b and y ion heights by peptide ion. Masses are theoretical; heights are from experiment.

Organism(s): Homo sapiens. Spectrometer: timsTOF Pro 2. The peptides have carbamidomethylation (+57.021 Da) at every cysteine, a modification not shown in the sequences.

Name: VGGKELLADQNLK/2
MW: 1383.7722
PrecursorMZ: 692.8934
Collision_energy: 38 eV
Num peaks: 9
471.256 94 b5
502.298 999 y4
584.340 125 b6
688.362 645 y6
768.461 791 b8
801.446 531 y7
914.531 114 y8
1043.573 603 y9
1125.590 583 b11

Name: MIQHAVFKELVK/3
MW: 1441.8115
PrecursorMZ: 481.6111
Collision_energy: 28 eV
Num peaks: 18
246.181 421 y2
359.265 710 y3
382.239 408 y6^2+
488.308 315 y4
510.249 447 b4
535.821 486 y9^2+
542.784 730 b9^2+
599.326 388 b10^2+
599.851 880 y10^2+
616.403 427 y5
656.393 999 y11^2+
680.355 171 b6
763.471 565 y6
862.540 375 y7
933.577 638 y8
1070.636 283 y9
1084.561 381 b9
1198.694 177 y10

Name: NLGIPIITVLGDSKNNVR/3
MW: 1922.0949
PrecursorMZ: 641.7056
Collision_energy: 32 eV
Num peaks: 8
228.134 595 b2
285.156 553 b3
502.273 638 y4
658.370 553 y12^2+
763.438 999 y14^2+
832.427 765 y7
848.491 680 y16^2+
889.449 563 y8

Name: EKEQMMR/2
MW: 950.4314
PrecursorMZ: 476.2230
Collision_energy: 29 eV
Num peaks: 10
258.145 175 b2
306.159 275 y2
387.187 371 b3
437.200 289 y3
515.246 246 b4
565.258 653 y4
646.286 207 b5
694.301 999 y5
777.327 228 b6
822.396 207 y6

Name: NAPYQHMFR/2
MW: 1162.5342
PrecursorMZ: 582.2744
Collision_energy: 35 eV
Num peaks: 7
283.140 453 b3
453.228 631 y3
574.262 999 b5
590.287 751 y4
718.345 354 y5
881.409 361 y6
978.461 595 y7